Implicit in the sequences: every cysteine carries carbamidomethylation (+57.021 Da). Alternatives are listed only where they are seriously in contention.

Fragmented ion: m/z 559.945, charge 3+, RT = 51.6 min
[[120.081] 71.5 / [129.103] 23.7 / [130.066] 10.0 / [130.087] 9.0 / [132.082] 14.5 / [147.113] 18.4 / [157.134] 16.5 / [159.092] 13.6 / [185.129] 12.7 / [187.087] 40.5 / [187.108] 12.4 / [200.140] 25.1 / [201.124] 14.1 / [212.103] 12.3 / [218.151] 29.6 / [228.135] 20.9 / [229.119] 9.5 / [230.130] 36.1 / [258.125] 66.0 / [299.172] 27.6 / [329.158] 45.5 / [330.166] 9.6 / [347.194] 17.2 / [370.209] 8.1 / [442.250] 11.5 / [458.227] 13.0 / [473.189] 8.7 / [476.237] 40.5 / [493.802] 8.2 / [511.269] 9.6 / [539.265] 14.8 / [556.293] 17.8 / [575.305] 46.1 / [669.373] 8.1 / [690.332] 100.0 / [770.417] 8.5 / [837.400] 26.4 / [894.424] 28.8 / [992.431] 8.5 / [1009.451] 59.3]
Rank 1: AWALNLN[+0.9840]GFDVEEAK - 99%
Chemical formula: C76H112N18O25; Calculated mass: 1676.8046 Da; Intensity explained: 87%; Precursor neutral mass: 1676.813 Da
Marked peaks: [(690.332, "y6"), (120.081, "imm F"), (258.125, "b2"), (1009.451, "y9"), (575.305, "y5"), (329.158, "b3"), (476.237, "y4"), (230.130, "a2"), (218.151, "y2"), (894.424, "y8"), (299.172, "internal-ALN"), (837.400, "y7"), (200.140, "y2-H2O"), (129.103, "y1-H2O"), (228.135, "internal-LN"), (147.113, "y1"), (556.293, "b5"), (347.194, "y3"), (157.134, "internal-AL-CO"), (539.265, "b5-NH3"), (201.124, "y2-NH3"), (159.092, "imm W"), (458.227, "y4-H2O"), (185.129, "internal-AL"), (442.250, "b4"), (330.166, "y3-NH3"), (229.119, "internal-LN[+0.9840]"), (130.087, "y1-NH3"), (473.189, "internal-DVEE"), (992.431, "y9-NH3"), (669.373, "b6")]

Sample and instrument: Sample species: Homo sapiens. Proteolysis was carried out with trypsin. The fragments were produced by HCD.